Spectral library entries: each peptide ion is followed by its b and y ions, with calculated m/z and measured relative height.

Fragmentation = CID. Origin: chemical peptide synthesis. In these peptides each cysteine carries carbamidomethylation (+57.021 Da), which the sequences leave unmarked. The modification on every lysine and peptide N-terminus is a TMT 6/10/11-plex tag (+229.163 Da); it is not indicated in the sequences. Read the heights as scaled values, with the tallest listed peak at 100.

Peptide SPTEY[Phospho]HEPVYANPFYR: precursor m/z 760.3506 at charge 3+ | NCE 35
1126.5680, 100% <y9> | 577.2419, 94% <b7^2> | 512.7206, 38% <b6^2> | 563.7877, 31% <y9^2>
675.3024, 31% <b9^2> | 930.4468, 24% <y7> | 644.3453, 21% <b4> | 887.3749, 20% <b5>
849.3741, 19% <b12^2> | 696.3464, 16% <y5> | 818.3532, 15% <y12^2> | 582.3035, 14% <y4>
1153.4764, 14% <b7> | 696.8384, 11% <y11^2> | 767.3835, 10% <y6> | 1052.9664, 10% <b15^2>
625.7682, 9% <b8^2> | 981.9247, 8% <y15^2> | 1024.4338, 8% <b6> | 1029.5153, 8% <y8>
317.2022, 7% <b1> | 515.3027, 7% <b3> | 792.3527, 7% <b11^2> | 414.2550, 6% <b2>
933.3984, 6% <y14^2> | 628.3090, 5% <y10^2> | 1255.6106, 5% <y10> | 971.4347, 4% <b14^2>
384.1954, 2% <y6^2> | 465.7271, 2% <y7^2> | 485.2507, 2% <y3>

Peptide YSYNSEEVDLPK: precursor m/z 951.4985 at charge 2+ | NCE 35
1316.5844, 100% <b9> | 586.4125, 63% <y3> | 473.3285, 52% <y2> | 1429.6685, 29% <b10>
376.2757, 27% <y1> | 1102.4890, 17% <b7> | 1201.5575, 14% <b8> | 973.4465, 11% <b6>
701.4395, 10% <y4> | 757.3718, 10% <b4> | 800.5079, 10% <y5> | 929.5505, 8% <y6>
844.4039, 6% <b5> | 1145.6251, 6% <y8> | 1509.7634, 6% <y11> | 393.2336, 5% <b1>
480.2656, 5% <b2> | 643.3289, 5% <b3> | 1259.6681, 5% <y9> | 1058.5931, 3% <y7>
1422.7314, 3% <y10>

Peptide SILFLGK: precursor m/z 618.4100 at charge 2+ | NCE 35
693.4497, 100% <y4> | 433.2972, 89% <y2> | 543.3704, 87% <b3> | 806.5338, 79% <y5>
690.4388, 71% <b4> | 546.3813, 68% <y3> | 803.5228, 59% <b5> | 430.2863, 57% <b2>
317.2022, 40% <b1> | 919.6178, 34% <y6> | 376.2757, 19% <y1> | 860.5443, 16% <b6>
403.7705, 2% <y5^2>